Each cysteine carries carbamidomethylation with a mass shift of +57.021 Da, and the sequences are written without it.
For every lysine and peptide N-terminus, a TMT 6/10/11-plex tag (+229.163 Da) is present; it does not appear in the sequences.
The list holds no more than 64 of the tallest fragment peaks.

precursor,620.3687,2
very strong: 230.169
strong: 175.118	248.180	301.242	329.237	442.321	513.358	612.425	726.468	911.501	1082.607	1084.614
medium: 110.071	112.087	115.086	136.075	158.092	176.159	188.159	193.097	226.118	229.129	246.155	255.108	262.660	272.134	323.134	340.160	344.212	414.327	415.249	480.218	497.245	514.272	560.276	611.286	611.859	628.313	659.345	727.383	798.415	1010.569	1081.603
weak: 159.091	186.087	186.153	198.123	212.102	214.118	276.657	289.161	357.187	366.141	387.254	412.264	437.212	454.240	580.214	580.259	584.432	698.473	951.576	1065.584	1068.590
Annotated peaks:
m/z 175.118: y(1)
m/z 289.161: y(2)
m/z 514.272: y(4)
m/z 628.313: y(5)
m/z 727.383: y(6)
m/z 798.415: y(7)
m/z 911.501: y(8)
m/z 329.237: b(1)
m/z 442.321: b(2)
m/z 513.358: b(3)
m/z 612.425: b(4)
m/z 726.468: b(5)
m/z 951.576: b(7)
m/z 158.092: y(1)-NH3
m/z 272.134: y(2)-NH3
m/z 497.245: y(4)-NH3
m/z 611.286: y(5)-NH3
m/z 301.242: a(1)
m/z 414.327: a(2)
m/z 584.432: a(4)
m/z 698.473: a(5)
m/z 611.859: prec-NH3^2
m/z 198.123: int(PQ-CO)
m/z 212.102: int(NP)
m/z 214.118: int(VN)
m/z 226.118: int(PQ)
m/z 340.160: int(NPQ)
m/z 112.087: immonium R-NH3
m/z 230.169: whole tag
Leading candidate: VLAVNPQNR (confidence 99%)
Modifications: only the fixed ones
Chemical formula: C51[13C]4H95N16[15N]O15
Calculated monoisotopic mass: 1238.7298 Da
Mass error: -5.6 ppm
Cleavages seen: 7 of 8
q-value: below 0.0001
Taxon: Mus musculus
Precursor neutral mass: 1238.723 Da
Order taken from the database: P6-Q7

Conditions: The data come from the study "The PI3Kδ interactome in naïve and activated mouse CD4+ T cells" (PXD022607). Sample source (organism): Mus musculus. Experimental condition: material: CD4+ T cell blasts; extract: streptavidin affinity purification; mixed: p110δ-AviTag vs control pull-down, unstimulated vs TCR-stimulated. Cleaved with trypsin. Mass spectrometer Q Exactive Plus, fragmentation HCD.